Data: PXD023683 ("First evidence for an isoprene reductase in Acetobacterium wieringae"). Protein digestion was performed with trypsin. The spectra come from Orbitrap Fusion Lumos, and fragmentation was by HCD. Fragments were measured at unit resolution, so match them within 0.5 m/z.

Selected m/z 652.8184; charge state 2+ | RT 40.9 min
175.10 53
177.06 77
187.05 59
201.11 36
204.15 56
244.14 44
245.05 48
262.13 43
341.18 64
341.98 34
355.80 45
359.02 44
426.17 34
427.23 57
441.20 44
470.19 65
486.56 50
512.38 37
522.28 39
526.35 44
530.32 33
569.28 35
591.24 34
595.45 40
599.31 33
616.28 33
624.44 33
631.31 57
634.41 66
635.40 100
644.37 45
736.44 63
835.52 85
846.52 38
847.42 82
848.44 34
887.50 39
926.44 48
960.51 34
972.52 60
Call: [Carbamyl]-AFAHVIDEMTK [more likely than not, 75%]
Fragment assignments: 736.44 (y6), 835.52 (y7), 972.52 (y8), 522.28 (y9++), 262.13 (b2), 470.19 (b4), 569.28 (b5), 926.44 (b8), 244.14 (b2-H2O)